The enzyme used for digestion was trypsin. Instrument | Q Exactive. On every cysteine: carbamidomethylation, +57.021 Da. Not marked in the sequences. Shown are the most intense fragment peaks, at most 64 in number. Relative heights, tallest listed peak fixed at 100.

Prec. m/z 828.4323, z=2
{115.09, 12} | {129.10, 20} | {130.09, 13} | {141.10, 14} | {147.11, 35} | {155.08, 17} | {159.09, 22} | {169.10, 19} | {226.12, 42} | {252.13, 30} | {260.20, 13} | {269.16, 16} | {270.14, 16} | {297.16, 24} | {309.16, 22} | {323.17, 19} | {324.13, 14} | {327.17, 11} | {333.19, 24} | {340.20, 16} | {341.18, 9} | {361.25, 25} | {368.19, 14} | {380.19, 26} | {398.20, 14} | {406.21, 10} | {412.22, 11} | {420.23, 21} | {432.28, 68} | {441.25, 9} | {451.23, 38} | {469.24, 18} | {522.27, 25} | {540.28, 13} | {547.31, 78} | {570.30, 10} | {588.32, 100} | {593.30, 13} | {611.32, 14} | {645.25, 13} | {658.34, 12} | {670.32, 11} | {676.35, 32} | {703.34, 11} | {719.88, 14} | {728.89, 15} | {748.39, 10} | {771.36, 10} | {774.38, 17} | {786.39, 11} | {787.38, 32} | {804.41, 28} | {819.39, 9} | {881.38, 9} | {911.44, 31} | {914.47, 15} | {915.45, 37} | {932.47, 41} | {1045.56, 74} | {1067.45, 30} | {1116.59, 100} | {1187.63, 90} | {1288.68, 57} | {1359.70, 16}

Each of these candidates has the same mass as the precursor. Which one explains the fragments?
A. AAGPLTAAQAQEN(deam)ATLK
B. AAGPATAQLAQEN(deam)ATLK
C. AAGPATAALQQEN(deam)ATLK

The answer is C. Matching the b and y ions to the spectrum gives 10 for A, 16 for B and 19 for C.

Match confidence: high
Assigned peaks:
  1116.59 y10
  1187.63 y11
  547.31 y5
  1045.56 y9
  432.28 y4
  1288.68 y12
  226.12 int(AGP)
  932.47 y8
  451.23 b6-H2O
  915.45 y8-NH3
  147.11 y1
  676.35 y6
  787.38 y7-NH3
  252.13 int(PAT-H2O)
  804.41 y7
  361.25 y3
  522.27 b7-H2O
  297.16 b4
  129.10 y1-H2O
  169.10 int(PA)
  469.24 b6
  155.08 int(GP)
  270.14 int(PAT)
  340.20 a5
  269.16 a4
  1359.70 y13
  728.89 y14(2+)
  914.47 y8-H2O
  368.19 b5
  141.10 int(PA-CO)
  719.88 y14-H2O(2+)
  611.32 b8
  260.20 y2
  540.28 b7
  130.09 y1-NH3
  593.30 b8-H2O
  658.34 y6-H2O
  115.09 a2
  412.22 int(PATAA)
  327.17 int(GPAT)
  748.39 y15-H2O(2+)
  441.25 a6
  341.18 int(PATA)